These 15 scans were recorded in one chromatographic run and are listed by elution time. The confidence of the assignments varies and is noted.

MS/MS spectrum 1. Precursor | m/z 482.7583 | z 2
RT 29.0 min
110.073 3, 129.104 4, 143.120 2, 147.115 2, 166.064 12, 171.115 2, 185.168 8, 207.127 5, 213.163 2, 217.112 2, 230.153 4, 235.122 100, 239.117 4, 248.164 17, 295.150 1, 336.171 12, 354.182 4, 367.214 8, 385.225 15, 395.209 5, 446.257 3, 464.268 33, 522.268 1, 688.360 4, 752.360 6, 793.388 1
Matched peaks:
y1: 147.115
y4: 522.268
y6: 752.360
b2: 213.163
a2: 185.168
Peptide matches:
  LVTEEM(ox)VK, 90%

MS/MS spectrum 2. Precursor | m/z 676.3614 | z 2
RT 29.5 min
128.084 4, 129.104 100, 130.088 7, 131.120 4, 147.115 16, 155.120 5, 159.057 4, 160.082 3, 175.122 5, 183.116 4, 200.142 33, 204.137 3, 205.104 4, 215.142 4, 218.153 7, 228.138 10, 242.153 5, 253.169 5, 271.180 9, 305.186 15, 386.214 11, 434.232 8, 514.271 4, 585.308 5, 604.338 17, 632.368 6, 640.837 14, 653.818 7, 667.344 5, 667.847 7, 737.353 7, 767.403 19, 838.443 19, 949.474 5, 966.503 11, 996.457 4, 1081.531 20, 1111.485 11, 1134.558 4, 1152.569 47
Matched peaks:
y1: 147.115
y2: 218.153
y3: 305.186
y4: 434.232
y6: 604.338
y7: 767.403
y8: 838.443
y9: 966.503
y10: 1081.531
y11: 1152.569
y12(2+): 640.837
b2: 200.142
b3: 271.180
b5: 514.271
b6: 585.308
b11: 1134.558
y1-H2O: 129.104
y1-NH3: 130.088
y9-NH3: 949.474
b2-NH3: 183.116
b3-H2O: 253.169
precursor-H2O(2+): 667.344
precursor-NH3(2+): 667.847
Peptide matches:
  AKADQAYGLESAK, 90%

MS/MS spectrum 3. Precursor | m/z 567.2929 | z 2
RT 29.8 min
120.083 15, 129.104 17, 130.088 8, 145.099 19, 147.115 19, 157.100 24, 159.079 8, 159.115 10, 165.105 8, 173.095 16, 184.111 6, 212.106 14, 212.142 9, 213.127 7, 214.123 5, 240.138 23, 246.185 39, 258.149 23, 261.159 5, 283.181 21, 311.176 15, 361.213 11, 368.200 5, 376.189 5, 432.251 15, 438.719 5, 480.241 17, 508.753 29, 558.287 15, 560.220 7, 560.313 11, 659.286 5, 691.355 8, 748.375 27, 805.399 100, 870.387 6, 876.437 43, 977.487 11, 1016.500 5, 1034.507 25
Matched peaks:
y1: 147.115
y2: 246.185
y3: 361.213
y4: 432.251
y5: 560.313
y6: 691.355
y7: 748.375
y8: 805.399
y9: 876.437
y9(2+): 438.719
y10: 977.487
y11: 1034.507
b2: 157.100
b3: 258.149
y1-NH3: 130.088
y10-H2O(2+): 480.241
y11-H2O: 1016.500
y11-H2O(2+): 508.753
b3-H2O: 240.138
b4-H2O: 311.176
b5-H2O: 368.200
b10-H2O: 870.387
a2: 129.104
precursor-H2O(2+): 558.287
int TA-CO: 145.099
int GT: 159.079
int TA: 173.095
Peptide matches:
  VGTAGGMQADVK, 99%

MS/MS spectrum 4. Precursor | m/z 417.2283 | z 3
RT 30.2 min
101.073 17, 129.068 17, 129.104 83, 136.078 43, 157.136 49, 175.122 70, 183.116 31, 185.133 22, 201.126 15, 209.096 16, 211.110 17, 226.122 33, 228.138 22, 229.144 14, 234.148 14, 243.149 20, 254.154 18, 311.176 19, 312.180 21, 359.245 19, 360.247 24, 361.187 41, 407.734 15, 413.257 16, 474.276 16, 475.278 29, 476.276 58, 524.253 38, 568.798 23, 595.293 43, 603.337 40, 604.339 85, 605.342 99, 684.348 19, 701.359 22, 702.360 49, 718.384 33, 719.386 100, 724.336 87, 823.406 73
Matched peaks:
y1: 175.122
y3: 361.187
y4: 524.253
y5: 595.293
y6: 724.336
y7: 823.406
y10(2+): 568.798
b2: 185.133
a2: 157.136
int ANKV: 413.257
Imm-Y: 136.078
Peptide matches:
  LANKVEAYADR, 99%

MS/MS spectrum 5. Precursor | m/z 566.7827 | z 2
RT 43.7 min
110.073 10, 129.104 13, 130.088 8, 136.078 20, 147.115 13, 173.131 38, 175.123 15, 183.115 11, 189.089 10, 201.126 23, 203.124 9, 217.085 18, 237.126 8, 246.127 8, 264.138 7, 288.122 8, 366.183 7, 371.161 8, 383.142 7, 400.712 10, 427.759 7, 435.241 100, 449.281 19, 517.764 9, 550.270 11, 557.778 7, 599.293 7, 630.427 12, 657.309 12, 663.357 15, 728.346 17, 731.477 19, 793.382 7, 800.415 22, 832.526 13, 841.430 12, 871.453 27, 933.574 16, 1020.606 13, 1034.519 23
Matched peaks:
y5: 657.309
y6: 728.346
y7: 841.430
a2: 264.138
precursor-H2O(2+): 557.778
Imm-Y: 136.078
Peptide matches:
  QYLAGDFYR, 90%

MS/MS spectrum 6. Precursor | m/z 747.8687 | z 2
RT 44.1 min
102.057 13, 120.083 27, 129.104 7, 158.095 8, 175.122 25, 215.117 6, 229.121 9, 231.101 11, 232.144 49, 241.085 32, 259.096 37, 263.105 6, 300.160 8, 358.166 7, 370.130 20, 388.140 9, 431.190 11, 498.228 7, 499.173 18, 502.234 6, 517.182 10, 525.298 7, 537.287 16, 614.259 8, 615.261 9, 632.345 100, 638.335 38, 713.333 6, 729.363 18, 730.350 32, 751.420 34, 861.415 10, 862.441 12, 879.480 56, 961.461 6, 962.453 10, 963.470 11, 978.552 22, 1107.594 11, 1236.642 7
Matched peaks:
y1: 175.122
y4: 537.287
y5: 638.335
y6: 751.420
y7: 879.480
y8: 978.552
y9: 1107.594
y10: 1236.642
b2: 259.096
b3: 388.140
b4: 517.182
y1-NH3: 158.095
b2-H2O: 241.085
b3-H2O: 370.130
b4-H2O: 499.173
a1: 102.057
a2: 231.101
int EV: 229.121
int EEV: 358.166
Imm-F: 120.083
Peptide matches:
  EEEEVQLTTNFR, 99%

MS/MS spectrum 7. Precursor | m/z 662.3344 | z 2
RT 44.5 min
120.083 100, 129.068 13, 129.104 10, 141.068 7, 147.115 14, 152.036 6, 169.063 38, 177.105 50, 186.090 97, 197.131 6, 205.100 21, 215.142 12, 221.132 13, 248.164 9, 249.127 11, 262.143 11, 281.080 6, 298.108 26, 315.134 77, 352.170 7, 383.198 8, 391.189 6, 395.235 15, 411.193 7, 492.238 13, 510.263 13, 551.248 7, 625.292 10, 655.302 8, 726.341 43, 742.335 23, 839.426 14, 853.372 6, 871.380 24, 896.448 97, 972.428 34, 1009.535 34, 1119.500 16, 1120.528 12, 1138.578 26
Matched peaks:
y1: 147.115
y2: 248.164
y3: 395.235
y4: 510.263
y5: 625.292
y6: 726.341
y7: 839.426
y8: 896.448
y9: 1009.535
y10: 1138.578
b2: 186.090
b3: 315.134
y1-H2O: 129.104
b2-NH3: 169.063
b3-NH3: 298.108
b4-NH3: 411.193
int IT-H2O: 197.131
int IT: 215.142
int FT-CO: 221.132
int FT: 249.127
Imm-F: 120.083
Peptide matches:
  GQEIGITDDFTK, 99%

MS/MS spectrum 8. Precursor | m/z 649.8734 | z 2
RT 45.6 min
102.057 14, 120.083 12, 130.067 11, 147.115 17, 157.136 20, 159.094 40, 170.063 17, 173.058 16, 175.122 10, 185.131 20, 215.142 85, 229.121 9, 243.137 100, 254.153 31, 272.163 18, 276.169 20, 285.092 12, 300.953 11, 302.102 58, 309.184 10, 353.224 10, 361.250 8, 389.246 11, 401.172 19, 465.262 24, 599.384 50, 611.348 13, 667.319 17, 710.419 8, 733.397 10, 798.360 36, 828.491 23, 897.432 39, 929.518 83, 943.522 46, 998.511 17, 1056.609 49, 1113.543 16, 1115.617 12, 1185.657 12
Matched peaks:
y1: 147.115
y3: 389.246
y5: 599.384
y7: 828.491
y8: 943.522
y9: 1056.609
y10: 1185.657
b2: 243.137
y6-NH3: 710.419
a2: 215.142
Imm-E: 102.057
Peptide matches:
  IEIDTQPIIEK, 99%
Further peaks fit a co-eluting peptide: WDNC(cam)LSYTIK (2+, m/z 650.31): y3 361.250, y5 611.348, y8 998.511, y9 1113.543

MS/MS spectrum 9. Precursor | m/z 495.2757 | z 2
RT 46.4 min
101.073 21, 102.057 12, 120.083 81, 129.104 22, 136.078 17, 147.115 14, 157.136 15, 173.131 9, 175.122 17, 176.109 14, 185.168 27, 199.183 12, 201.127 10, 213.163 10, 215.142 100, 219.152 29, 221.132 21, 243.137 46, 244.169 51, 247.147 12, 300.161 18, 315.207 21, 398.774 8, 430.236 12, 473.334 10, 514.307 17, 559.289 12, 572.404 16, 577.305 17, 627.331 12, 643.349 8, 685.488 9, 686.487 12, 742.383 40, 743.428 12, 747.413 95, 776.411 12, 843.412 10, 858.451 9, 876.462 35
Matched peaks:
y1: 147.115
y2: 244.169
y3: 315.207
y4: 430.236
y5: 577.305
y7: 747.413
y8: 876.462
b2: 243.137
b3: 300.161
y1-H2O: 129.104
y8-H2O: 858.451
a2: 215.142
Imm-E: 102.057
Imm-F: 120.083
Peptide matches:
  LEGLFDAPK, 99%

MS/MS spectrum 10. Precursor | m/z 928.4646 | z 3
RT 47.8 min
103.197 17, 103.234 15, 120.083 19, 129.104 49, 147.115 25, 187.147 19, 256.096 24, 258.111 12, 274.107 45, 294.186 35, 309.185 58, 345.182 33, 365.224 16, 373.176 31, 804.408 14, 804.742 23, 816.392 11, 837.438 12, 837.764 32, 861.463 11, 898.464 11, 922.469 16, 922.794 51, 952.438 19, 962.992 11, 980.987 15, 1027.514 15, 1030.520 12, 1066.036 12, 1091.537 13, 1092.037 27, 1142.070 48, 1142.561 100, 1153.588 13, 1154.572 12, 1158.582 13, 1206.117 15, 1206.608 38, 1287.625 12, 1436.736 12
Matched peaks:
y1: 147.115
y2: 294.186
y3: 365.224
y14: 1436.736
y20(2+): 1091.537
y21(2+): 1142.070
y22(2+): 1206.117
b3: 274.107
b4: 373.176
b18(2+): 952.438
y1-H2O: 129.104
b3-H2O: 256.096
a4: 345.182
precursor-H2O(3+): 922.469
precursor-NH3(3+): 922.794
Imm-F: 120.083
y20(2+)+i: 1092.037
y21(2+)+i: 1142.561
y22(2+)+i: 1206.608
Peptide matches:
  GTDVKTEEETTRPADDSAPFASLAFK, 90%

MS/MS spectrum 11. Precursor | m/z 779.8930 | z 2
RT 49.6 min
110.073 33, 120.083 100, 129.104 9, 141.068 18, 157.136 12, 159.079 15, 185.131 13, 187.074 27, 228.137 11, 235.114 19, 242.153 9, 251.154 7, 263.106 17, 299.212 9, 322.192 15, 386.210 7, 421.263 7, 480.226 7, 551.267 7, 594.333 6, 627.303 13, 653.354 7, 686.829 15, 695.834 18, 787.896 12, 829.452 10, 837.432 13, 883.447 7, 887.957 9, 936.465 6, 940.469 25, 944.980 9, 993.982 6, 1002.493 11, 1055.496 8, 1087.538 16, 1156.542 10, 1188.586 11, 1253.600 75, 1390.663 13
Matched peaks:
y6: 594.333
y9: 883.447
y10: 940.469
y11: 1087.538
y12: 1188.586
b2: 185.131
b3: 242.153
y1-H2O: 129.104
a2: 157.136
Imm-F: 120.083
Peptide matches:
  IAGETFGSAMTFGAAK, 80%
  LAGETFGSAMTFGAAK, 10%
I/L variants: identical fragment masses.

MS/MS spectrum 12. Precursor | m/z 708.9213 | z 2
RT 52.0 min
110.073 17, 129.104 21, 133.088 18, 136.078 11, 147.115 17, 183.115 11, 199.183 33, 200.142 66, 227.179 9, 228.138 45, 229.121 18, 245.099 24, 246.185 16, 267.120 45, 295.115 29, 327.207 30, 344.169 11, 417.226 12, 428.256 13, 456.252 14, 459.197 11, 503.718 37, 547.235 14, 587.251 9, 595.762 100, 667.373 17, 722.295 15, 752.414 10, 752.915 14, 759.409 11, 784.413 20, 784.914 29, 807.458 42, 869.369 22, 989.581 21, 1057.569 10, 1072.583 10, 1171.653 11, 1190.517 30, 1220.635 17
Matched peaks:
y1: 147.115
y2: 246.185
y9: 989.581
b4: 428.256
b7: 759.409
b10: 1072.583
b11: 1171.653
y1-H2O: 129.104
Peptide matches:
  KGLEPSFIEAVVK, 90%

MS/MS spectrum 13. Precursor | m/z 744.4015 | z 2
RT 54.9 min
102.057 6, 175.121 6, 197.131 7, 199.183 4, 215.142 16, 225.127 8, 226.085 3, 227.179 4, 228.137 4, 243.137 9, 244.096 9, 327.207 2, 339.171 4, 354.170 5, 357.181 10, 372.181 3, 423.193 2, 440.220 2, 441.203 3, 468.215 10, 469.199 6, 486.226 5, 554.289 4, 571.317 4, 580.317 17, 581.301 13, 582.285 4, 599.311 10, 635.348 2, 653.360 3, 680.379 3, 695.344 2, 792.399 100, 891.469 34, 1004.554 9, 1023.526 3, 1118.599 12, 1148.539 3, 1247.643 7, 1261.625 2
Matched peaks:
y1: 175.121
y10: 1148.539
y11: 1261.625
b2: 227.179
a2: 199.183
Peptide matches:
  ILLGDADEEFIPR, 65%

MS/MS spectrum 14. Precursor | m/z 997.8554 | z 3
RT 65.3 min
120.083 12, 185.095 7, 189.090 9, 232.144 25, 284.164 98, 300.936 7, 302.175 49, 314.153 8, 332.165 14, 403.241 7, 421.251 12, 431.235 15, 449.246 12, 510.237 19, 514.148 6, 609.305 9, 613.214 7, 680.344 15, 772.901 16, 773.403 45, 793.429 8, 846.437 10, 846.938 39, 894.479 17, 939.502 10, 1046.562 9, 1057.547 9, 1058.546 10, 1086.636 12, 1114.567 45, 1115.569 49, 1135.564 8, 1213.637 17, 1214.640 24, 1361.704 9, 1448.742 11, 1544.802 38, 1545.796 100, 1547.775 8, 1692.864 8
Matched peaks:
y17(2+): 939.502
y19(2+): 1046.562
b10: 1114.567
Imm-F: 120.083
b10+i: 1115.569
Peptide matches:
  EGTELELQTIFTDANNGVDSLKQDIIK, 60%

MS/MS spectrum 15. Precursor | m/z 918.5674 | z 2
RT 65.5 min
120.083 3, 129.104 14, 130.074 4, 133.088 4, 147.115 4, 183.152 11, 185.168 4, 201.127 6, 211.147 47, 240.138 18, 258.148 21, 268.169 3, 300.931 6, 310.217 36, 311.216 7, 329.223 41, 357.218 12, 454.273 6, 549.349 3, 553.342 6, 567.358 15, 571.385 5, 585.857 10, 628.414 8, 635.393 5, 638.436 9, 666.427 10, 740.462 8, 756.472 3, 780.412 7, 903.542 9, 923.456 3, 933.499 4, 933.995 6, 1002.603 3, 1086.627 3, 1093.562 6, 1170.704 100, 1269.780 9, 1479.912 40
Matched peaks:
y1: 147.115
y5: 571.385
y6: 628.414
y7: 756.472
y8: 903.542
y9: 1002.603
y11: 1170.704
y11(2+): 585.857
y12: 1269.780
y12(2+): 635.393
y14: 1479.912
y14(2+): 740.462
b2: 201.127
b3: 258.148
b4: 357.218
b5: 454.273
b6: 567.358
b7: 666.427
y1-H2O: 129.104
b3-H2O: 240.138
b6-H2O: 549.349
a4: 329.223
a7: 638.436
int PL-CO: 183.152
int PL: 211.147
int VPA: 268.169
int VPL: 310.217
Imm-F: 120.083
Peptide matches:
  LSGVPLVPAVFQGPLTIK, 99%

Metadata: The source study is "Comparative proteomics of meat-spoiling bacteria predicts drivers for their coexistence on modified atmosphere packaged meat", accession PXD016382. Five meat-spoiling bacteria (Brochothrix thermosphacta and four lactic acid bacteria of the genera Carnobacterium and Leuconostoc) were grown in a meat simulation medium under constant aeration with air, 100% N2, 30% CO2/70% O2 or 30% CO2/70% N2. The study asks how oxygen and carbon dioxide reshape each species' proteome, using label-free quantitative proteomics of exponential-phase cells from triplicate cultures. The sample: material: bacterial cells; medium: meat simulation medium; time: exponential growth phase. The proteins underwent trypsin digestion. Acquired on Q Exactive HF-X with HCD.